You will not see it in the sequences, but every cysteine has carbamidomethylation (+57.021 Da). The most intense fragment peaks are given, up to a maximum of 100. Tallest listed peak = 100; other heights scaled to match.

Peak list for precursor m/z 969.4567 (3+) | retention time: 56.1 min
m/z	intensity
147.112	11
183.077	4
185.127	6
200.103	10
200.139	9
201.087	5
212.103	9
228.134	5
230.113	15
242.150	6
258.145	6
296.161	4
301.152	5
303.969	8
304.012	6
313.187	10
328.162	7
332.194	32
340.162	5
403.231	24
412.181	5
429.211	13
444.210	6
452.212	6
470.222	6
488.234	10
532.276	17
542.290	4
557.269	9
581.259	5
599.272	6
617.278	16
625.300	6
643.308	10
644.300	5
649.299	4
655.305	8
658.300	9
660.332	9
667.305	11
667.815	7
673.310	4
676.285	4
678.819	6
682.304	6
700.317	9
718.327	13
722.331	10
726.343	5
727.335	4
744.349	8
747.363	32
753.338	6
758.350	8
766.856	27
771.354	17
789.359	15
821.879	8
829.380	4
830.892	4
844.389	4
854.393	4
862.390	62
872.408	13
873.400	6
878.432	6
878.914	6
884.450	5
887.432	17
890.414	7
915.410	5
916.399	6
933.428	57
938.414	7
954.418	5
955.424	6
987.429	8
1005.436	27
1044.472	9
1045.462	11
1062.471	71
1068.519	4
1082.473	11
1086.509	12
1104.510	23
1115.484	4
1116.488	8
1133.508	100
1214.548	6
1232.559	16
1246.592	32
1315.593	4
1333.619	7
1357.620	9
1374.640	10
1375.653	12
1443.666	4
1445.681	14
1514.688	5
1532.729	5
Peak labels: 147.112 y1 +K, 332.194 y3 +GQ, 403.231 y4 +A, 532.276 y5 +E, 660.332 y6 +Q, 747.363 y7 +S, 862.390 y8 +D, 933.428 y9 +A, 1062.471 y10 +E, 1133.508 y11 +A, 1246.592 y12 +L, 1374.640 y13 +Q, 1445.681 y14 +A, 258.145 b3 +LGS, 488.234 b5 +TE, 617.278 b6 +E, 718.327 b7 +T, 789.359 b8 +A, 890.414 b9 +T, 1005.436 b10 +D, 1104.510 b11 +V, 1232.559 b12 +Q, 1333.619 b13 +T, 643.308 y6-NH3, 844.389 y8-H2O, 915.410 y9-H2O, 916.399 y9-NH3, 1116.488 y11-NH3, 1357.620 y13-NH3, 678.819 y13-H2O++, 829.380 y16-NH3++, 470.222 b5-H2O, 599.272 b6-H2O, 700.317 b7-H2O, 771.354 b8-H2O, 872.408 b9-H2O, 987.429 b10-H2O, 1214.548 b12-H2O, 1315.593 b13-H2O, 1443.666 b14-H2O, 1514.688 b15-H2O, 183.077 AE-H2O internal, 185.127 LA internal, 200.103 QA internal, 200.139 VQ-CO internal, 201.087 AE internal, 212.103 QT-H2O internal, 228.134 VQ internal, 230.113 QT internal, 242.150 QL internal, 301.152 TQA internal, 313.187 AQL internal, 328.162 QAQ internal, 429.211 QTQA internal, 444.210 TDVQ internal, 1375.653 y13 isotope
Shortlist: {"LGSTEETATDVQTQAQLAEADSQEAGQK": 0.99}
Modifications: none; Molecular formula: C117H192N34O52; Matched intensity: 73%; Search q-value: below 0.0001; Source protein: A-kinase anchoring protein 12 (AKAP12, A0A3Q1MSB2)

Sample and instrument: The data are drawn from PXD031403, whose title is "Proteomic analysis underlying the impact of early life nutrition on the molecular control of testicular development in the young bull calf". organism=Bos taurus. Digested with trypsin. Acquisition details: instrument Q Exactive, fragmentation HCD.